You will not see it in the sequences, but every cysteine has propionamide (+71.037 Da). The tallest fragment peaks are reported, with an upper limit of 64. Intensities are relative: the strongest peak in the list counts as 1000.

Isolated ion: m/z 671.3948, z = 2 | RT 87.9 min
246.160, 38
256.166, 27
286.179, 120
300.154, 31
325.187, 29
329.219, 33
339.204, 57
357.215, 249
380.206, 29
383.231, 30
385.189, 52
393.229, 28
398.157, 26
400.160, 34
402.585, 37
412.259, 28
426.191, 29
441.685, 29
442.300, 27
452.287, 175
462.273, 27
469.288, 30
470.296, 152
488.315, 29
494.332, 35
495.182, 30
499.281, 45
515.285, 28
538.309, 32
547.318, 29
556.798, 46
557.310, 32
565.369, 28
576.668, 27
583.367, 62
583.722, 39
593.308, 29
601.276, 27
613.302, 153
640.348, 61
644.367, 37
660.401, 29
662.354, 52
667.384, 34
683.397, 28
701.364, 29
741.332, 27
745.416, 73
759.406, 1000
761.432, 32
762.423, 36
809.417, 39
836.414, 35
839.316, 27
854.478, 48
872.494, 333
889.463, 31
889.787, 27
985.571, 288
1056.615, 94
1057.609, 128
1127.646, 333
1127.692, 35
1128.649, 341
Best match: TIAALLPCLLDK 0.99
Mods: only the fixed ones; Formula: C61H108N14O17S; Calculated mass: 1340.7738 Da; Precursor mass error: +1.0 ppm; Share of listed intensity explained: 70%; Organism: Homo sapiens; Measured neutral mass: 1340.775 Da; Order not shown by the fragments: T1-I2, L9-K12
Identified fragments:
* 488.315 = y4
* 662.354 = y5
* 759.406 = y6
* 380.206 = y6 2+
* 872.494 = y7
* 985.571 = y8
* 1056.615 = y9
* 1127.646 = y10
* 286.179 = b3
* 357.215 = b4
* 470.296 = b5
* 854.478 = b8
* 339.204 = b4-H2O
* 452.287 = b5-H2O
* 565.369 = b6-H2O
* 329.219 = a4
* 442.300 = a5
* 256.166 = internal IAA
* 385.189 = internal LPC
* 613.302 = internal PCLLD
* 1128.649 = y10 iso1

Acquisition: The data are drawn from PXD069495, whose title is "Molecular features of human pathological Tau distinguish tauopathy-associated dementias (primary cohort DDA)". Taxon: Homo sapiens. Conditions of this sample: material: cerebral cortex; clinical group: chronic traumatic encephalopathy; extract: sarkosyl-insoluble fraction. Proteins were subjected to digestion with trypsin. The instrument in this experiment was timsTOF Pro.